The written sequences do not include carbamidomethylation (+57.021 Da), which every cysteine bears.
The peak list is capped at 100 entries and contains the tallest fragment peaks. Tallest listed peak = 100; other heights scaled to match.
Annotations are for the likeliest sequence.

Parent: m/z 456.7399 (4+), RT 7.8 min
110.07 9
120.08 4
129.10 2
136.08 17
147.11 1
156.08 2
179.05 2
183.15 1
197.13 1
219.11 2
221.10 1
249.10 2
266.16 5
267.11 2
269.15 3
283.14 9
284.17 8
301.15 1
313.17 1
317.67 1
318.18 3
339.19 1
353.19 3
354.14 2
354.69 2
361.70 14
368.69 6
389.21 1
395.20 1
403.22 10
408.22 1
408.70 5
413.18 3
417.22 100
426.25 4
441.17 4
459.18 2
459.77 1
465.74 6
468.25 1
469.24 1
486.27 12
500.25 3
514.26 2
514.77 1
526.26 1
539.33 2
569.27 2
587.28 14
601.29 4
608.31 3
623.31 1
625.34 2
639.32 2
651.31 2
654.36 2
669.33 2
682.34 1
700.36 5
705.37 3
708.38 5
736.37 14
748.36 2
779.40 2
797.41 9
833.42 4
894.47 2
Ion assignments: 110.07: immonium H | 129.10: y1-H2O | 147.11: y1 | 249.10: internal EH-H2O | 266.16: y2-H2O | 267.11: internal EH | 284.17: y2 | 317.67: b6(2+) | 353.19: b7(2+) | 354.14: internal SEH | 395.20: y3-H2O | 408.22: y15(4+) | 408.70: b8-NH3(2+) | 417.22: b8(2+) | 441.17: internal SSEH | 465.74: b9(2+) | 500.25: y4 | 569.27: y5-H2O | 587.28: y5 | 608.31: internal PGRPEA | 651.31: internal PLSSEH | 700.36: y6 | 705.37: b7 | 779.40: y7-H2O | 797.41: y7 | 833.42: b8 | 894.47: y8
Proposed peptide: PPGRPEAQPPPLSSEHK (almost certain)
Modifications: none
Formula: C80H126N24O25
Calculated mass: 1822.9326 Da
Bond coverage: 11 of 16
Species: Homo sapiens
Observed mass: 1822.930 Da

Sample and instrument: Sample organism: Homo sapiens. Conditions of this sample: material: conditioned medium; strain: leader subpopulation. Protein cleavage by trypsin. Recorded with HCD fragmentation (instrument: Thermo Orbitrap Fusion Lumos Tribrid).